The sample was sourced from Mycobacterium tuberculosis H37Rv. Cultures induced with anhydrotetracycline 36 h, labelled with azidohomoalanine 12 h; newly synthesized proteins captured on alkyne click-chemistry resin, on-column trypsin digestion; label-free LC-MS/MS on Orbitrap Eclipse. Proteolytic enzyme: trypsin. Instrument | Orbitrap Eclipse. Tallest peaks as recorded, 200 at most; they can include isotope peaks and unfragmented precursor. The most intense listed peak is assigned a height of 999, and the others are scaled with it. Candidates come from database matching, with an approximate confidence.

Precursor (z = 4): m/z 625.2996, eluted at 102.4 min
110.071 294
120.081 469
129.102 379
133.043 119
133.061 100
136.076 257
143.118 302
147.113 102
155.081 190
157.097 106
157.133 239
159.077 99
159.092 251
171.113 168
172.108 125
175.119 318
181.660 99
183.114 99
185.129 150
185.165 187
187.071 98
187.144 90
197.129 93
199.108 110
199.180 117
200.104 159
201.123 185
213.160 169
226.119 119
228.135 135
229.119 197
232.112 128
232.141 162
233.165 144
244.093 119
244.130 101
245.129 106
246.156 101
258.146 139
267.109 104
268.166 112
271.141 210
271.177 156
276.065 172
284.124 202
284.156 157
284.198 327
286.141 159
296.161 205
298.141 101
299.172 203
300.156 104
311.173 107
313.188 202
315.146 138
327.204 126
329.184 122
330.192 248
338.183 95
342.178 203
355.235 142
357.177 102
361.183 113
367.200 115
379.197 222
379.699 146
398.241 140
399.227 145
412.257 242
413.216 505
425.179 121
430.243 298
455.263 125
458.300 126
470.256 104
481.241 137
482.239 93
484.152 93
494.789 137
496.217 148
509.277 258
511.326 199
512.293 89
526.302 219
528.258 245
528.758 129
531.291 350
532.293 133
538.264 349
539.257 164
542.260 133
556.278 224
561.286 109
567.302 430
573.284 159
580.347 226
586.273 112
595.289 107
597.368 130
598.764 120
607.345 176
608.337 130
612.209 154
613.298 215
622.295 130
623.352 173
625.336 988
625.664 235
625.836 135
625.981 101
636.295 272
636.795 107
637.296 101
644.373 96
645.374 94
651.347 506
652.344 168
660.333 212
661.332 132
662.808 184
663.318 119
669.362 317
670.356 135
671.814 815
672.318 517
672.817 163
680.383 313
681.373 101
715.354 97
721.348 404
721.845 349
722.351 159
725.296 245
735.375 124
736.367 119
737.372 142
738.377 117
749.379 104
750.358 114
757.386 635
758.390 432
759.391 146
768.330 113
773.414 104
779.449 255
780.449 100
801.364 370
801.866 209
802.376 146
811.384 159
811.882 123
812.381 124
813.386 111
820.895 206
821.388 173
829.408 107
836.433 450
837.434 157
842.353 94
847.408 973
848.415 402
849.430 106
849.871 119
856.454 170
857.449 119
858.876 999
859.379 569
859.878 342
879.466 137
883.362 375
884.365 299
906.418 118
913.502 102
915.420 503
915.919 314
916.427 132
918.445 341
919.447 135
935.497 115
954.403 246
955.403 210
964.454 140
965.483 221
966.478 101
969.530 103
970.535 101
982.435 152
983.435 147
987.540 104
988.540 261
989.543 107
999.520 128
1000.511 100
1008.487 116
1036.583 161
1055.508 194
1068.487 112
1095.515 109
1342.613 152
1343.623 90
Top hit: QALADGIIDC[Carbamidomethyl]VATDHAPHAEHEK, 99%
Elemental formula: C105H164N32O37S
Theoretical neutral mass: 2497.1656 Da
Error: +1.5 ppm
Explained intensity: 38%
Cleavages seen: 17 of 22
Protein: Dihydroorotase (pyrC, P9WHL3)
Taxon: Mycobacterium tuberculosis
Neutral mass: 2497.169 Da
Residues the ladder does not order: Q1-A2, A4-G6, T13-D14, H21-E22
What each peak is: 858.876: y15^2+ | 847.408: y7 | 671.814: y12^2+ | 859.379: y15^2+ isotope | 672.318: y12^2+ isotope | 651.347: b7-18 | 413.216: y3 | 915.420: y16^2+ | 721.348: y13^2+ | 848.415: y7 isotope | 129.102: y1-18 | 801.364: y14^2+ | 538.264: b6-18 | 721.845: y13^2+ isotope | 859.878: y15^2+ 2nd isotope | 918.445: y8 | 284.198: internal-GII | 669.362: b7 | 915.919: y16^2+ isotope | 110.071: Imm-H | 636.295: y11^2+ | 528.258: y9^2+ | 556.278: b6 | 613.298: y5 | 801.866: y14^2+ isotope | 296.161: b3-17 | 313.188: b3 | 1055.508: y9 | 662.808: y12-18^2+ | 672.817: y12^2+ 2nd isotope | 200.104: b2 | 722.351: y13^2+ 2nd isotope | 286.141: internal-DGI | 1342.613: y12 | 399.227: internal-DGII | 258.146: y2-18 | 879.466: b9-18 | 919.447: y8 isotope | 542.260: y4 | 916.427: y16^2+ 2nd isotope | 528.758: y9^2+ isotope | 172.108: a2 | 425.179: internal-ATDH | 849.871: y15-18^2+ | 133.043: Imm-C(cam) | 244.093: internal-ADG | 906.418: y16-18^2+ | 367.200: b4-17 | 750.358: y6 | 595.289: y5-18 | 636.795: y11^2+ isotope | 300.156: internal-LAD | 147.113: y1 | 357.177: internal-LADG | 637.296: y11^2+ 2nd isotope | 1343.623: y12 isotope
Probable co-eluting peptide: DRYFADDALSEDKLVPEGIEGR/4 at m/z 624.56, with 175.119: y1 | 232.141: y2 | 361.183: y3 | 531.291: y5 | 660.333: y6 | 757.386: y7 | 768.330: b6 | 856.454: y8 | 883.362: b7 | 954.403: b8